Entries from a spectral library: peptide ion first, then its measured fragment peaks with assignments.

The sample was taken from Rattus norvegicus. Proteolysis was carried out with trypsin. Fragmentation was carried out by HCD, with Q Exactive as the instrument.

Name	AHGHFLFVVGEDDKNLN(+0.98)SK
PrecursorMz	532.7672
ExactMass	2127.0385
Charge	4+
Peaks
productMz 147.1128 | y 4 | ann y1
productMz 171.1487 | y 3
productMz 175.1187 | y 10
productMz 184.1081 | y 3
productMz 185.0913 | y 3
productMz 187.0714 | y 2
productMz 195.0755 | y 16
productMz 199.1077 | y 8
productMz 203.1028 | y 3
productMz 212.1028 | y 17
productMz 213.0864 | y 4
productMz 219.1494 | y 7
productMz 227.1027 | y 9
productMz 233.1655 | y 2
productMz 234.1448 | y 14 | ann y2
productMz 247.1435 | y 4
productMz 261.1589 | y 2
productMz 274.1871 | y 5
productMz 282.1085 | y 6
productMz 306.1083 | y 4
productMz 307.0923 | y 5
productMz 318.1737 | y 2
productMz 320.0914 | y 2
productMz 324.1184 | y 15
productMz 332.1726 | y 3 | ann b6++
productMz 338.1342 | y 3
productMz 341.1452 | y 15
productMz 346.1247 | y 2
productMz 349.1714 | y 4 | ann y3
productMz 363.7286 | y 8
productMz 375.1867 | y 2 | ann a4
productMz 387.2707 | y 6
productMz 403.1836 | y 8 | ann b4
productMz 405.7064 | y 2 | ann b7++
productMz 451.2194 | y 2
productMz 458.3100 | y 3
productMz 467.7776 | y 2
productMz 476.7761 | y 8
productMz 481.7686 | y 8
productMz 495.7666 | y 7 | ann b9-H2O++
productMz 500.3543 | y 7
productMz 515.2645 | y 2
productMz 516.7704 | y 9
productMz 522.2571 | y 3 | ann a5
productMz 524.7883 | y 3
productMz 550.2515 | y 8 | ann b5
productMz 560.7577 | y 4 | ann y10++
productMz 587.3559 | y 3
productMz 610.2921 | y 2 | ann y11++
productMz 610.7933 | y 3 | ann y11++ M+1
productMz 621.8135 | y 4
productMz 629.3987 | y 5
productMz 663.3358 | y 7 | ann b6
productMz 726.4498 | y 100
productMz 745.4197 | y 6
productMz 810.3991 | y 5 | ann b7
productMz 833.5009 | y 5
productMz 837.4808 | y 15
productMz 855.4947 | y 11
productMz 887.3629 | y 2
productMz 909.4724 | y 3 | ann b8
productMz 986.4399 | y 2
productMz 1120.5167 | y 5 | ann y10
productMz 1219.5707 | y 2 | ann y11
Confidence: good

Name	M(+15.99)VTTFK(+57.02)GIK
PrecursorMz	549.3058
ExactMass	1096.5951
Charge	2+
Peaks
productMz 143.1181 | y 10
productMz 145.0975 | y 6
productMz 147.1130 | y 31 | ann y1
productMz 152.0703 | y 9
productMz 155.1179 | y 39
productMz 168.1539 | y 6
productMz 173.1288 | y 13
productMz 175.1195 | y 31
productMz 180.1023 | y 18
productMz 183.1129 | y 12 | ann b2-CH4SO
productMz 186.1236 | y 9
productMz 197.1282 | y 7
productMz 200.1041 | y 7
productMz 201.0877 | y 6
productMz 201.1241 | y 9
productMz 204.1361 | y 9
productMz 219.1163 | y 100 | ann a2
productMz 226.1192 | y 8
productMz 229.1192 | y 6
productMz 246.1569 | y 9
productMz 247.1108 | y 28 | ann b2
productMz 260.1996 | y 6 | ann y2
productMz 284.1624 | y 9 | ann b3-CH4SO
productMz 286.1508 | y 10
productMz 294.1815 | y 7
productMz 300.7937 | y 16
productMz 300.8295 | y 6
productMz 301.1877 | y 13
productMz 303.1785 | y 16
productMz 317.2160 | y 12 | ann y3
productMz 346.1259 | y 8
productMz 348.1608 | y 7 | ann b3
productMz 416.2618 | y 19
productMz 421.1487 | y 9
productMz 431.2419 | y 8
productMz 459.2271 | y 7
productMz 485.2796 | y 7
productMz 487.2994 | y 24
productMz 497.2774 | y 6
productMz 502.3354 | y 11 | ann y4
productMz 517.3040 | y 7 | ann precursor-CH4SO++
productMz 573.2748 | y 10
productMz 588.2620 | y 11
productMz 592.3105 | y 7
productMz 616.3442 | y 14
productMz 647.3128 | y 13
productMz 649.4026 | y 13 | ann y5
productMz 658.3086 | y 10
productMz 665.3032 | y 12
productMz 668.2974 | y 20
productMz 701.3438 | y 10
productMz 743.3350 | y 7
productMz 745.3817 | y 7
productMz 748.3649 | y 17
productMz 750.4485 | y 22 | ann y6
productMz 802.4081 | y 13
productMz 803.4014 | y 8
productMz 819.3993 | y 23
productMz 844.3727 | y 6
productMz 851.4993 | y 70 | ann y7
productMz 868.4103 | y 6
productMz 902.4193 | y 6
productMz 944.5665 | y 6
productMz 960.5491 | y 13
Confidence: good